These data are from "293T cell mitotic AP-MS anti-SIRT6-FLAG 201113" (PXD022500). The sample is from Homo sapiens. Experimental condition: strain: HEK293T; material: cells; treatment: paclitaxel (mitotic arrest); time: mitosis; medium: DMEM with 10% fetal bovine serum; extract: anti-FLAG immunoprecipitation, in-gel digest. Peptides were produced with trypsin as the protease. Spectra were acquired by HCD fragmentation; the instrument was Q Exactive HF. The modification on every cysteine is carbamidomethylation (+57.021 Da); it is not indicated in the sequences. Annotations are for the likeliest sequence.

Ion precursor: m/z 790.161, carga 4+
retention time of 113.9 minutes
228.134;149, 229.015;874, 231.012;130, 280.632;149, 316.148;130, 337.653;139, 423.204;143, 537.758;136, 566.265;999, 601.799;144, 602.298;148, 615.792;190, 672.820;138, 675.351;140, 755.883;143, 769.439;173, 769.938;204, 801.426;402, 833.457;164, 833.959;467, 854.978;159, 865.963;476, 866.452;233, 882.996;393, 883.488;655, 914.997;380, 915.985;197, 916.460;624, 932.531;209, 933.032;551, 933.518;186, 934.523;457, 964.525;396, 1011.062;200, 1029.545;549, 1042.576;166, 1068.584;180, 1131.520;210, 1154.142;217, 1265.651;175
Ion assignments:
801.426	y14^2
914.997	y16^2
964.525	y17^2
1042.576	y19^2
423.204	b4
280.632	b5^2
316.148	b6^2
537.758	b10^2
1131.520	b11
566.265	b11^2
615.792	b12^2
882.996	y16-64^2
932.531	y17-64^2
Sequence: HVDAHATLNDGVVVQVM[Oxidation]GLLSNNNQALRR [strong, 90%]
Modified residues: oxidation on M17 | Elemental formula: C132H221N45O43S | Monoisotopic mass: 3156.6211 Da | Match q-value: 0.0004 | Protein: Ras GTPase-activating protein-binding protein 1 (G3BP1, Q13283) | Protein positions: 79-107 | Neutral mass: 3156.615 Da | Order taken from the database: H1-A4, T7-D10, V14-Q15, V16-R29